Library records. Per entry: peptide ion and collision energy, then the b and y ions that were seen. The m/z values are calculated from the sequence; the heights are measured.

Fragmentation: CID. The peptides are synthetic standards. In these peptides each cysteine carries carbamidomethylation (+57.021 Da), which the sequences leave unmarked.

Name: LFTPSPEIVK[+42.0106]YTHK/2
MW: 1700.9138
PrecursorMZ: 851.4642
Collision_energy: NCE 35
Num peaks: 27
261.160 10 b2
362.207 60 b3
385.219 20 y3
530.295 10 y8 2+
546.292 20 b5
548.283 40 y4
578.822 250 y9 2+
622.338 70 y10 2+
670.864 999 y11 2+
709.882 20 b12 2+
718.388 80 y5
721.388 490 y12 2+
772.388 60 b7
778.411 140 b13 2+
794.922 30 y13 2+
817.457 100 y6
885.472 20 b8
930.541 40 y7
984.540 20 b9
1059.583 10 y8
1154.646 20 b10
1156.636 210 y9
1243.668 70 y10
1317.709 20 b11
1340.721 290 y11
1441.769 30 y12
1555.816 10 b13

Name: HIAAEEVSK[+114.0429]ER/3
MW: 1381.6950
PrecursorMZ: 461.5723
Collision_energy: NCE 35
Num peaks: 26
175.119 40 y1
251.150 50 b2
261.637 20 b5 2+
273.653 40 y3 2+
304.162 250 y2
317.169 460 y4 2+
322.187 20 b3
326.158 70 b6 2+
366.704 440 y5 2+
375.693 100 b7 2+
393.224 90 b4
419.209 150 b8 2+
431.225 60 y6 2+
522.267 240 b5
531.265 60 y8 2+
540.278 30 b9 2+
546.299 270 y3
566.783 160 y9 2+
604.799 30 b10 2+
623.325 60 y10 2+
633.331 999 y4
651.310 889 b6
732.400 120 y5
750.378 270 b7
837.410 20 b8
861.442 10 y6

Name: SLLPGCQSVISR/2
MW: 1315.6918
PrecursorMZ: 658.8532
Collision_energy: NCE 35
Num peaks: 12
201.123 20 b2
262.151 10 y2
314.207 50 b3
375.235 20 y3
502.253 999 y9 2+
558.795 260 y10 2+
561.336 10 y5
615.337 10 y11 2+
942.471 20 b9
1003.499 340 y9
1055.555 10 b10
1116.583 10 y10

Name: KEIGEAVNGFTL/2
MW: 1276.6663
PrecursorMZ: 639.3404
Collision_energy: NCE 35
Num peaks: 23
233.150 677 y2
258.145 32 b2
364.203 11 b7 2+
371.229 140 b3
380.218 32 y3
421.224 11 b8 2+
428.250 32 b4
437.239 32 y4
523.269 97 b10 2+
551.282 462 y5
557.293 526 b5
573.793 999 b11 2+
628.330 193 b6
650.351 75 y6
721.388 301 y7
727.398 569 b7
841.441 204 b8
850.430 21 y8
898.463 86 b9
907.452 161 y9
1020.536 97 y10
1045.531 859 b10
1146.579 64 b11